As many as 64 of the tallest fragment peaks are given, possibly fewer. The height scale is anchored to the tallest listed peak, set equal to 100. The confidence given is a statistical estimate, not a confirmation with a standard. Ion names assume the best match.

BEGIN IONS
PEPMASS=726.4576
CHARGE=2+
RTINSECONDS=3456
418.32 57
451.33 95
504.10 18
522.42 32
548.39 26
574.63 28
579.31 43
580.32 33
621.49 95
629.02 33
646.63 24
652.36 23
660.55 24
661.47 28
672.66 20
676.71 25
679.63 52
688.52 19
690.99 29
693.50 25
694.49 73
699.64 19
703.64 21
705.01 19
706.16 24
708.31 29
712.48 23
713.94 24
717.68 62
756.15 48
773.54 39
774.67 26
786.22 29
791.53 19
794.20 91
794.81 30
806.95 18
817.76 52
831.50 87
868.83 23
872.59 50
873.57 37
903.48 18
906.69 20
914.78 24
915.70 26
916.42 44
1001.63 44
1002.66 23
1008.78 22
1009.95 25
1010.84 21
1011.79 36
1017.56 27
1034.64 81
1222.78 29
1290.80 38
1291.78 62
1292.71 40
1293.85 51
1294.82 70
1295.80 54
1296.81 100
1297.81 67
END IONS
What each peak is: 451.33 -> y(1); 1034.64 -> y(6); 717.68 -> prec-H2O^2; 418.32 -> b(1); 872.59 -> b(5); 1001.63 -> b(6); 773.54 -> b(4); 661.47 -> y(3)-H2O; 660.55 -> b(3); 1002.66 -> b(6) isotope; 906.69 -> y(5)
Rank 1: (+304.21)-LQNLVEK(+304.21)
Estimated confidence: low, 60%
Could also be: (+304.21)-INNILEK(+304.21) - very low, 35%
More than one sequence is compatible with the scan.

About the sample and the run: Organism(s): Homo sapiens. The enzyme used for digestion was trypsin. MS instrument: Orbitrap Eclipse | fragmentation: CID. MS2 resolution: low (0.5 m/z tolerance).